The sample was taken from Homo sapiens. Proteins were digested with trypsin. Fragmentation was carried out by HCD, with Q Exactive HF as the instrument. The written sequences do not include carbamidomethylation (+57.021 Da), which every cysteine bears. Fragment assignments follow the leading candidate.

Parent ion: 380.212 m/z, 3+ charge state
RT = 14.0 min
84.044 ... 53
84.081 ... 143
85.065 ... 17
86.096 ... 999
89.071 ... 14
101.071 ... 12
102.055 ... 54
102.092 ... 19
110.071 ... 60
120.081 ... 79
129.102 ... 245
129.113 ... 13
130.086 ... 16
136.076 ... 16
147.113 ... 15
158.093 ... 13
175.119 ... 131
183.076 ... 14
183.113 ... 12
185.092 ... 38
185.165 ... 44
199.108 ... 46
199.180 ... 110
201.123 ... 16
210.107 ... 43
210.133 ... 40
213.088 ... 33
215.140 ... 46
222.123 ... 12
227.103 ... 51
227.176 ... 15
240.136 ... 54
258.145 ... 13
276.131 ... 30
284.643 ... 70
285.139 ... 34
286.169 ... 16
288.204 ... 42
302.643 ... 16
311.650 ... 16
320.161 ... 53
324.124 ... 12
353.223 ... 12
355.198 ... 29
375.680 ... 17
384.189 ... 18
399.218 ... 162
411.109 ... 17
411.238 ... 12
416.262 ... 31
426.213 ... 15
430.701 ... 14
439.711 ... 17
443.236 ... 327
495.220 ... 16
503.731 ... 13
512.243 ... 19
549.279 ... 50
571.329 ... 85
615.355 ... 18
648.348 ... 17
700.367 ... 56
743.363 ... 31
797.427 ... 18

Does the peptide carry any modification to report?
Negative.

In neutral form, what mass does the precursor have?
1137.614 Da, obtained as 3 × (m/z − 1.00728).

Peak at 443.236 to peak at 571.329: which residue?
Observed difference: 128.093. Matching residue: lysine (K). Residue mass: 128.095.

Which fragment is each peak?
175.119 is y1+; 443.236 is y4+; 222.123 is y4++; 571.329 is y5+; 286.169 is y5++; 700.367 is y6+; 797.427 is y7+; 399.218 is y7++; 227.176 is b2+; 158.093 is y1-NH3+; 426.213 is y4-NH3+; 199.180 is a2+; 185.092 is internal-DP-CO; 199.108 is internal-PE-CO; 213.088 is internal-DP; 227.103 is internal-PE; 240.136 is internal-EK-H2O; 258.145 is internal-EK; 355.198 is internal-PEK; 84.044 is imm E-H2O; 84.081 is imm K-NH3; 86.096 is imm L/I; 102.055 is imm E; 129.113 is imm R

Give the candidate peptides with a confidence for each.
LLDPEKPGNR
How sure: confident, 99%